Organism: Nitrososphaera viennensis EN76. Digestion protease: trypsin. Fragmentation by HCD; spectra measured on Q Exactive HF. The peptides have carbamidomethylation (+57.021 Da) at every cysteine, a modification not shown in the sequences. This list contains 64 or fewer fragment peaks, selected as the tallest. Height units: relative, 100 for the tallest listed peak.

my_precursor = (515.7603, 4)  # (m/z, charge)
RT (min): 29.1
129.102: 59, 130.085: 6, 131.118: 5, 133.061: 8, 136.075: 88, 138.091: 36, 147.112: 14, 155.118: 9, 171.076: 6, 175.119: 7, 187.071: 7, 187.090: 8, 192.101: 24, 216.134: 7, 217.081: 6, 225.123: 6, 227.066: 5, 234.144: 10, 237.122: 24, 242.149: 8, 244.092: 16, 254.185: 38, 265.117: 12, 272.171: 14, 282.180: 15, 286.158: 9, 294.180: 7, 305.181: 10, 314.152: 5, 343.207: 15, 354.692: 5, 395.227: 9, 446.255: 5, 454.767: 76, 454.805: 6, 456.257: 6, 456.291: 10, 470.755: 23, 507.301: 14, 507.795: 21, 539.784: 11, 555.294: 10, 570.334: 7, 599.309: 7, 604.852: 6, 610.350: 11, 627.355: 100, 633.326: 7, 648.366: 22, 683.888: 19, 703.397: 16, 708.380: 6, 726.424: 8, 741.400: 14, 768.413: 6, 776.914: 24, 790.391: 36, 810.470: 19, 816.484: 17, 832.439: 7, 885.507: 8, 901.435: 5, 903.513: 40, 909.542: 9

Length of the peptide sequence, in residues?
19 amino acid residues.

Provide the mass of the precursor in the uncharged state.
Take the m/z, subtract 1.00728, multiply what remains by 4, and you get 2059.012 Da.

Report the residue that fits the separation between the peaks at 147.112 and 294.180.
The spacing of 147.068 matches phenylalanine (F), whose residue mass is 147.068.

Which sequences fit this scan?
1) YTDQADASGNKVTVSKTFK (0.99)

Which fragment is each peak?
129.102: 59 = y1-H2O, 130.085: 6 = y1-NH3, 131.118: 5 = unknown, 133.061: 8 = unknown, 136.075: 88 = imm(Y), 138.091: 36 = unknown, 147.112: 14 = y1, 155.118: 9 = unknown, 171.076: 6 = unknown, 175.119: 7 = unknown, 187.071: 7 = unknown, 187.090: 8 = unknown, 192.101: 24 = unknown, 216.134: 7 = unknown, 217.081: 6 = unknown, 225.123: 6 = unknown, 227.066: 5 = unknown, 234.144: 10 = unknown, 237.122: 24 = a2, 242.149: 8 = unknown, 244.092: 16 = unknown, 254.185: 38 = unknown, 265.117: 12 = b2, 272.171: 14 = unknown, 282.180: 15 = unknown, 286.158: 9 = unknown, 294.180: 7 = y2, 305.181: 10 = unknown, 314.152: 5 = unknown, 343.207: 15 = unknown, 354.692: 5 = unknown, 395.227: 9 = y3, 446.255: 5 = unknown, 454.767: 76 = unknown, 454.805: 6 = unknown, 456.257: 6 = y13^3+, 456.291: 10 = unknown, 470.755: 23 = unknown, 507.301: 14 = unknown, 507.795: 21 = unknown, 539.784: 11 = unknown, 555.294: 10 = unknown, 570.334: 7 = unknown, 599.309: 7 = y17^3+, 604.852: 6 = y11^2+, 610.350: 11 = y5, 627.355: 100 = unknown, 633.326: 7 = unknown, 648.366: 22 = y12^2+, 683.888: 19 = y13^2+, 703.397: 16 = unknown, 708.380: 6 = unknown, 726.424: 8 = unknown, 741.400: 14 = y14^2+, 768.413: 6 = unknown, 776.914: 24 = y15^2+, 790.391: 36 = unknown, 810.470: 19 = y7, 816.484: 17 = unknown, 832.439: 7 = y16-NH3^2+, 885.507: 8 = unknown, 901.435: 5 = unknown, 903.513: 40 = unknown, 909.542: 9 = y8